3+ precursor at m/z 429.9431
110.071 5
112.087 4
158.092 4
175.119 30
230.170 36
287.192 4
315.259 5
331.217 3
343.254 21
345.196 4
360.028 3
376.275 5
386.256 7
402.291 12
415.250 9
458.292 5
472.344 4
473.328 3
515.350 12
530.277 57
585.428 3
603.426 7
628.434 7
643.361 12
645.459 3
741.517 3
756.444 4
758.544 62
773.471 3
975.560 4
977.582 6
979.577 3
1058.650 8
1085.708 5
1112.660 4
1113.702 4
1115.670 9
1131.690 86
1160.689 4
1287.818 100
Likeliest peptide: (tmt)-GQDLLK(tmt)R 0.99
Calculated mass: 1286.8076 Da | Intensity explained: 63% | Protein: Protein 4.1 (EPB41, P11171) | Protein positions: 232-238 | Species: Homo sapiens
Assigned peaks:
112.087 R-NH3 immonium
158.092 y1-NH3
175.119 y1
230.170 cleaved tag
287.192 b1
415.250 b2
515.350 y2-NH3
530.277 b3
628.434 y3-NH3
643.361 b4
645.459 y3
741.517 y4-NH3
756.444 b5
758.544 y4
1085.708 a6
1113.702 b6
1287.818 parent

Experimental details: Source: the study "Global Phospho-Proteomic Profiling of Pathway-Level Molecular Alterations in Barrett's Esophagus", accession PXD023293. The sample was sourced from Homo sapiens. Conditions of this sample: material: esophageal biopsy; multiplexed: Barrett's esophagus, paired adjacent normal and non-Barrett's control biopsies. The digestion used trypsin. Spectra were acquired on Q Exactive HF-X. Charge deconvolution was applied to those fragments whose charge was readable.